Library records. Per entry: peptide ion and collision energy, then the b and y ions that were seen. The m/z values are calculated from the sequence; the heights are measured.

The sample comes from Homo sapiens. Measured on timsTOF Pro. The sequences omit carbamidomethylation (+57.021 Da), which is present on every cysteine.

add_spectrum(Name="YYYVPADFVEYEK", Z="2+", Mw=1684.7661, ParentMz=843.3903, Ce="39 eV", x=[327.1339, 490.1973, 568.2613, 589.2657, 667.3297, 814.3981, 872.3825, 929.4251, 1097.5150, 1118.5193, 1196.5834, 1359.6467], intensity=[100.0, 25.3, 26.3, 19.4, 28.1, 37.8, 32.7, 23.5, 37.8, 5.1, 31.8, 37.3], ann=["b2", "b3", "y4", "b4", "y5", "y6", "b7", "y7", "y9", "b9", "y10", "y11"])

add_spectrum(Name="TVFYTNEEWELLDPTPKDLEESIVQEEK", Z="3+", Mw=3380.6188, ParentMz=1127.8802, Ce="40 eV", x=[276.1554, 348.1918, 405.1980, 511.2551, 533.2566, 612.3028, 772.3961, 855.3883, 928.9598, 1106.5652, 1436.1927, 1517.7244], intensity=[90.0, 82.5, 43.3, 22.5, 36.7, 16.7, 82.5, 31.7, 42.5, 72.5, 100.0, 70.0], ann=["y2", "b3", "y3", "b4", "y4", "b5", "y13++", "b7", "y16++", "y19++", "y24++", "y25++"])

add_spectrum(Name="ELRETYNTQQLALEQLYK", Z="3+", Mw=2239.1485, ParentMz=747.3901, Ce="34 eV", x=[310.1761, 423.2602, 504.2433, 528.2776, 551.3188, 568.2726, 629.3253, 632.3018, 680.3614, 724.3624, 792.3887, 793.4454, 864.4825, 906.4316, 977.5666, 1007.4792, 1105.6252, 1135.5378, 1233.6837], intensity=[81.3, 81.3, 59.8, 58.0, 47.7, 57.0, 83.2, 10.3, 63.6, 40.2, 100.0, 45.8, 53.3, 51.4, 80.4, 52.3, 46.7, 77.6, 41.1], ann=["y2", "y3", "b8++", "b4", "y4", "b9++", "b5", "b10++", "y5", "b12++", "b6", "y6", "y7", "b7", "y8", "b8", "y9", "b9", "y10"])

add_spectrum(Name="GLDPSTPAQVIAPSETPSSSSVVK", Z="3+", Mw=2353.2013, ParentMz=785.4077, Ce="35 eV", x=[286.1397, 395.7189, 446.2427, 554.2800, 571.2722, 602.8064, 638.3250, 693.3777, 790.4305, 867.4207, 891.4782, 892.4755, 966.4891, 1079.5731, 1150.6102, 1204.6056, 1275.6427, 1388.7268], intensity=[53.4, 74.4, 56.4, 39.1, 48.9, 82.7, 100.0, 14.3, 40.6, 14.3, 32.3, 54.9, 26.3, 33.1, 60.9, 14.3, 25.6, 21.1], ann=["b3", "y8++", "y9++", "y11++", "b6", "y12++", "y13++", "y7", "y8", "b9", "y9", "y18++", "b10", "b11", "b12", "y12", "y13", "y14"])